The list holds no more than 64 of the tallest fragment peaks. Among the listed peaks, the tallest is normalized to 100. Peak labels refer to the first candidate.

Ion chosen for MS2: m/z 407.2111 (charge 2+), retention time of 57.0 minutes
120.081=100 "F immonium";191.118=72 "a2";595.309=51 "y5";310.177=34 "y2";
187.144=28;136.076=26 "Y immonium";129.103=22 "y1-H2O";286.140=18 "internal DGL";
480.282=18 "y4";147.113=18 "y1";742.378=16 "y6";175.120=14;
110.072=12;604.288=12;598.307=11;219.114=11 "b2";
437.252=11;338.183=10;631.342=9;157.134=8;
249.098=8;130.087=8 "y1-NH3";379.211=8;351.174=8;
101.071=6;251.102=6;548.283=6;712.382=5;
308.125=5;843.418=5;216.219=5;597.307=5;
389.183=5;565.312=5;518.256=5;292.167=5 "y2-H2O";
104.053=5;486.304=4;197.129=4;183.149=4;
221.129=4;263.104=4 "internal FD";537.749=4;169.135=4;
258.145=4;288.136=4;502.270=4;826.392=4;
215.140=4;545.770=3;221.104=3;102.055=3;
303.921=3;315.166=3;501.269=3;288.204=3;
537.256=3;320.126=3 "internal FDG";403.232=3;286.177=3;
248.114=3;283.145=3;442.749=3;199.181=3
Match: AFDGLYK
ID confidence: 99%
PTMs: none
Chemical formula: C39H56N8O11
Calculated monoisotopic mass: 812.4069 Da
Precursor mass error: +1.0 ppm
Matched intensity: 59%
Backbone bonds with an ion: 5 of 6
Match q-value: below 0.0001
Residues the ladder does not order: G4-L5
Further peaks fit a co-eluting peptide: LQHMFQVYR, charge 3, m/z 407.88; its peaks: 175.12 -> y1; 338.18 -> y2; 379.21 -> b3; 437.25 -> y3; 565.31 -> y4; 712.38 -> y5; 843.42 -> y6

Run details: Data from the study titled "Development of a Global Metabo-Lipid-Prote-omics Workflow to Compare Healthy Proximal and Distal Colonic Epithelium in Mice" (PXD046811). In terms of species, the sample is from Mus musculus. Sample details: genotype: wild type; health: healthy. Proteins were subjected to digestion with trypsin. Tandem mass spectra were obtained on Q Exactive HF-X by means of HCD fragmentation.